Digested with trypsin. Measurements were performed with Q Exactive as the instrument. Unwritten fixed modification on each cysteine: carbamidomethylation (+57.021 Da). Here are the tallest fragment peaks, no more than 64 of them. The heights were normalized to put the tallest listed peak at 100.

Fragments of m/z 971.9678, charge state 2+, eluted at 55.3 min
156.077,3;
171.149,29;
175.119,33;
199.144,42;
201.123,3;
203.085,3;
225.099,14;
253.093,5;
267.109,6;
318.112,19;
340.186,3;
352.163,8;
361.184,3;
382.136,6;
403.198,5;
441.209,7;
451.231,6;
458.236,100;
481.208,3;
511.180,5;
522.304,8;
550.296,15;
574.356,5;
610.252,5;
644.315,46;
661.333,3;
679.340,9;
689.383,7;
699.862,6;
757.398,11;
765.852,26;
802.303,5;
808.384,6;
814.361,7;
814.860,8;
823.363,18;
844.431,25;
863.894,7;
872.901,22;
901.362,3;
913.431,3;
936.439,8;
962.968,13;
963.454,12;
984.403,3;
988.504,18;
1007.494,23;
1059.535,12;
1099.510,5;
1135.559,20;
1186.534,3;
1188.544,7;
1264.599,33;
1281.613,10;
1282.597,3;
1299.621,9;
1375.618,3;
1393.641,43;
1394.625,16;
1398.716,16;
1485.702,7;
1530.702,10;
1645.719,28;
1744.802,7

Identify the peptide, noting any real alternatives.
VVVN(deam)HEEQYSIWPADR
Confidence in the match: 0.99

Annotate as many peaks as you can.
* 458.236 = y4
* 644.315 = y5
* 1393.641 = y11
* 199.144 = b2
* 175.119 = y1
* 1264.599 = y10
* 171.149 = a2
* 1645.719 = y13
* 765.852 = y12²⁺
* 844.431 = y7
* 1007.494 = y8
* 872.901 = y14²⁺
* 1135.559 = y9
* 823.363 = y13²⁺
* 550.296 = b5
* 225.099 = int(N(deam)H-CO)
* 962.968 = prec-H2O²⁺
* 963.454 = prec-NH3²⁺
* 757.398 = y6
* 1281.613 = b11-H2O
* 1530.702 = y12
* 1299.621 = b11
* 679.340 = b6
* 352.163 = int(VN(deam)H)
* 814.860 = y13-NH3²⁺
* 522.304 = a5
* 936.439 = b8
* 863.894 = y14-H2O²⁺
* 441.209 = y4-NH3
* 1485.702 = b12
* 1744.802 = y14
* 814.361 = y13-H2O²⁺
* 267.109 = int(HE)
* 382.136 = int(N(deam)HE)
* 808.384 = b7
* 451.231 = int(VVN(deam)H)
* 511.180 = int(N(deam)HEE)
* 1099.510 = b9
* 253.093 = int(N(deam)H)
* 1375.618 = y11-H2O
* 361.184 = y3
* 913.431 = y15-H2O²⁺
* 661.333 = b6-H2O
* 201.123 = int(SI)
* 1282.597 = b11-NH3
* 1186.534 = b10